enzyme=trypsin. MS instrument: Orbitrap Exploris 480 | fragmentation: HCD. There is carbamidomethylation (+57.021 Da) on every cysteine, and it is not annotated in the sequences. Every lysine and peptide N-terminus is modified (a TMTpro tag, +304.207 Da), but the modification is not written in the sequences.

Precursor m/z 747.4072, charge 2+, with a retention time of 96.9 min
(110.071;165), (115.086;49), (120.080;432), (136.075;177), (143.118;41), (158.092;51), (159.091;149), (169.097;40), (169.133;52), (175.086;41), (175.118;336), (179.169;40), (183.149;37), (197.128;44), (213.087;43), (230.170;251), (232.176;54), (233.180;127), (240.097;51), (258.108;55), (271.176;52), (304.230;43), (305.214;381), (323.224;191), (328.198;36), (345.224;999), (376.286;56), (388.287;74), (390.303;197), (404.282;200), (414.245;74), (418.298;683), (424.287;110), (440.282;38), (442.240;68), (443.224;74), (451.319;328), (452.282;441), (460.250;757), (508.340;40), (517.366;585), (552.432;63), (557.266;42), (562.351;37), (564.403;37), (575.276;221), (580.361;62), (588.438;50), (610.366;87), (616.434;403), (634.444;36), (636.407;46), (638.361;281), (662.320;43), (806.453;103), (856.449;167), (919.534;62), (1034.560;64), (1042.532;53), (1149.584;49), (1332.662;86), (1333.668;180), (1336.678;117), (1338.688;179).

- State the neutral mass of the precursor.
  In daltons, 1492.800, from (m/z − 1.00728) × 2.

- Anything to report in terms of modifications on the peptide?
  No, none to report.

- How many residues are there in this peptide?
  It contains 10 residues.

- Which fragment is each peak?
  120.080 -> imm F; 158.092 -> y1-NH3+; 159.091 -> imm W; 169.097 -> internal PA; 175.118 -> y1+; 271.176 -> y2-NH3+; 305.214 -> tag ion; 328.198 -> y3-NH3+; 345.224 -> y3+; 424.287 -> a1+; 442.240 -> y4-H2O+; 443.224 -> y4-NH3+; 452.282 -> b1+; 460.250 -> y4+; 557.266 -> y5-H2O+; 575.276 -> y5+; 610.366 -> a2+; 638.361 -> b2+; 806.453 -> b4+; 856.449 -> y8+; 919.534 -> b5+; 1034.560 -> b6+; 1042.532 -> y9+; 1149.584 -> b7+

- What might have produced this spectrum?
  {"FWPAIDDGLR": 0.99}

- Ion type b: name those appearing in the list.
  b1, b2, b4, b5, b6 and b7.

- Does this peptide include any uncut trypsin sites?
  Zero missed sites.